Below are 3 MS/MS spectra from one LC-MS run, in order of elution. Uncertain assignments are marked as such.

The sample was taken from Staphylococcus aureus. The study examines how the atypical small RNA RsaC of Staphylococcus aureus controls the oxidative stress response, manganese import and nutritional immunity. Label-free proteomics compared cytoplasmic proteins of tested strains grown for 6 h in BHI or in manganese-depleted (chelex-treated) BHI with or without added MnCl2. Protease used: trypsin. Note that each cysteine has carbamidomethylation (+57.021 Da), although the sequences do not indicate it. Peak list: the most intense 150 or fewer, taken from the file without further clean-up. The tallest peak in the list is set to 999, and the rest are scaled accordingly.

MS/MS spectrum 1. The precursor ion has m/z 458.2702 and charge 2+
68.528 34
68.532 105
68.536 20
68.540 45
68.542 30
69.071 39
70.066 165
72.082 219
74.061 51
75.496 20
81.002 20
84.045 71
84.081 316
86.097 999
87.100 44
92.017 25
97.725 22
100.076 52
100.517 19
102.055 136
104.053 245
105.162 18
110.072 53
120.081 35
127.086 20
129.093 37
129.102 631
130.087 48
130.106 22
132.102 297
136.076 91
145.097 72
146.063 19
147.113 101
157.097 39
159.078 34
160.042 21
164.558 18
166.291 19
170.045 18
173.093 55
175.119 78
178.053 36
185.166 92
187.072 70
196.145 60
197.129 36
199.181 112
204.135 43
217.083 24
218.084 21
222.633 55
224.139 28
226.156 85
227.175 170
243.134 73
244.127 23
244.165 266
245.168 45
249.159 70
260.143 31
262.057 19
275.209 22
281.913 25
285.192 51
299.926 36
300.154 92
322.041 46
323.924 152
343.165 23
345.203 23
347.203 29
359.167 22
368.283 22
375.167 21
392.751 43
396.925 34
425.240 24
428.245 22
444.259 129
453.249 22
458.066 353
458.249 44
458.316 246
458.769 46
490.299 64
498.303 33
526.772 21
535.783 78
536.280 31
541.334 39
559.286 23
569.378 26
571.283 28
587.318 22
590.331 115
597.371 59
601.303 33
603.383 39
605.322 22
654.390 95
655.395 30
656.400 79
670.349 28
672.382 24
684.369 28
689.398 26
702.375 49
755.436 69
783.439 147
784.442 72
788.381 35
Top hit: MKDALIPK [0.70]
Annotation:
* 70.066 = P immonium
* 84.081 = K-17 immonium
* 86.097 = L/I immonium
* 87.100 = L/I immonium+i
* 104.053 = M immonium
* 129.102 = y(1)-18
* 130.087 = y(1)-17
* 130.106 = y(1)-18+i
* 147.113 = y(1)
* 226.156 = y(2)-18
* 244.165 = y(2)
* 245.168 = y(2)+i
* 260.143 = b(2)
* 300.154 = int DAL
* 375.167 = b(3)
* 392.751 = y(7)^2
* 559.286 = b(5)
* 656.400 = y(6)
* 672.382 = b(6)

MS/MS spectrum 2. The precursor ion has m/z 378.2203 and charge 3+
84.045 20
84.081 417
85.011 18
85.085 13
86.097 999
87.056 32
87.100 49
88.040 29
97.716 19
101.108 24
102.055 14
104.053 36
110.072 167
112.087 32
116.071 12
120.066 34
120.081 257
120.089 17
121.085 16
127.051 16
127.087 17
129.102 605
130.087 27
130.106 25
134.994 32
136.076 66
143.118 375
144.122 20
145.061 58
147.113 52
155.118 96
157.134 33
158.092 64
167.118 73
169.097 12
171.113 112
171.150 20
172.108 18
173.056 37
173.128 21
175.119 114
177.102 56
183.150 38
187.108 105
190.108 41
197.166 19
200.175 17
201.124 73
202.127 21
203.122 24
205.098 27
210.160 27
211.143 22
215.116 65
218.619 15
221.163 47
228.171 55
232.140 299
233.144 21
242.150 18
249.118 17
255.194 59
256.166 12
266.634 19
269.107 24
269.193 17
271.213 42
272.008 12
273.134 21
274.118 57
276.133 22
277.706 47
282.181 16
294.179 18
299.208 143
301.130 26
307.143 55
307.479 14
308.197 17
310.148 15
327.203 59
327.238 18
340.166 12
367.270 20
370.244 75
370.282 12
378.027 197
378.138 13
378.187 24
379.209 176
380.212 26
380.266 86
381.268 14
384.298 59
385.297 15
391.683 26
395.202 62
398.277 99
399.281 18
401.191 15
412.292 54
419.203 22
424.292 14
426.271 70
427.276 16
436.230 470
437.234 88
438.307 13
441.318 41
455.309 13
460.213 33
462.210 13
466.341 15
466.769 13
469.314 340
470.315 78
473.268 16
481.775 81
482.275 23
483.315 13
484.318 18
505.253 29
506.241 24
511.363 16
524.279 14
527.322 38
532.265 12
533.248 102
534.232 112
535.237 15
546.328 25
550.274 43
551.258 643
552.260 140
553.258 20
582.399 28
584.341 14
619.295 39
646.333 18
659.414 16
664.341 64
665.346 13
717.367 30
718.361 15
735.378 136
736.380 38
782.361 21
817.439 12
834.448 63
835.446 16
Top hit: unassigned

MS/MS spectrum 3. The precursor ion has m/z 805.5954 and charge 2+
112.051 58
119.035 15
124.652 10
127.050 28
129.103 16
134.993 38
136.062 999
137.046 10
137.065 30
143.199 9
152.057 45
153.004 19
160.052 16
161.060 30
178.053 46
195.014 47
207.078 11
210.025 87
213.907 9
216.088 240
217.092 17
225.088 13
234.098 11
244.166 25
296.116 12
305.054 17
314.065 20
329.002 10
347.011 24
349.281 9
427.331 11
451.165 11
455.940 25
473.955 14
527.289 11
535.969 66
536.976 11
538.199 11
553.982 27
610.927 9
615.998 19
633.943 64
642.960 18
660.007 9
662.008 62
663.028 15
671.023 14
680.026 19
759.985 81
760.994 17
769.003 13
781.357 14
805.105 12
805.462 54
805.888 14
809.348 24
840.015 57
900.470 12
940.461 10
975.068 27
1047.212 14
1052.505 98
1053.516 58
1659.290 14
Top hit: no confident match